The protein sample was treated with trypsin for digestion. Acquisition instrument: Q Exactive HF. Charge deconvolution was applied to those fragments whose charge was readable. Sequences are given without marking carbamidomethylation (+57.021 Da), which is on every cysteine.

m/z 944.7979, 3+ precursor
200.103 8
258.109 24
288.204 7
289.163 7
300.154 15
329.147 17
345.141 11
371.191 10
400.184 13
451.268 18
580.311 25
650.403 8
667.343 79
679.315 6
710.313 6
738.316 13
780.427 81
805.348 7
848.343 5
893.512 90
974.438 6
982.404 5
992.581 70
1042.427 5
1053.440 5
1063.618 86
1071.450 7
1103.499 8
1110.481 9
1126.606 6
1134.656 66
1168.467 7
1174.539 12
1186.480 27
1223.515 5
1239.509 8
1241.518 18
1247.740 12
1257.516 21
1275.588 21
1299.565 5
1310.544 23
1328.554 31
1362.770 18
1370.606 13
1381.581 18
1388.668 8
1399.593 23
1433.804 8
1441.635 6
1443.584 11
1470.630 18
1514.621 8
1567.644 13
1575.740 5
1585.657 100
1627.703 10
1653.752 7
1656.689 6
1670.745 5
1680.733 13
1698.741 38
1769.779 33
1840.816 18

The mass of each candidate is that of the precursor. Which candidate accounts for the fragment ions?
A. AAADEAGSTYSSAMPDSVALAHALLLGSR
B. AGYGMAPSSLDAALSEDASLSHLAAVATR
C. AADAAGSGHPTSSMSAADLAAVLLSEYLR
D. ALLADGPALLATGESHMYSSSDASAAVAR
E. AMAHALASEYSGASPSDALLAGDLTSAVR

C (AADAAGSGHPTSSMSAADLAAVLLSEYLR). Number of matched b and y ions: 1 for A, 0 for B, 25 for C, 0 for D and 0 for E.

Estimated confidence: 0.99
Ions assigned: 288.204 -> y2, 451.268 -> y3, 580.311 -> y4, 667.343 -> y5, 780.427 -> y6, 893.512 -> y7, 992.581 -> y8, 1063.618 -> y9, 1134.656 -> y10, 1247.740 -> y11, 1362.770 -> y12, 1433.804 -> y13, 258.109 -> b3, 329.147 -> b4, 400.184 -> b5, 738.316 -> b9, 1110.481 -> b13, 1241.518 -> b14, 1328.554 -> b15, 1399.593 -> b16, 1470.630 -> b17, 1585.657 -> b18, 1698.741 -> b19, 1769.779 -> b20, 1840.816 -> b21, 1223.515 -> b14-H2O, 1310.544 -> b15-H2O, 1381.581 -> b16-H2O, 1567.644 -> b18-H2O, 1680.733 -> b19-H2O, 1670.745 -> a19, 200.103 -> int. AAG, 300.154 -> int. ADL, 345.141 -> int. SAAD, 371.191 -> int. AADL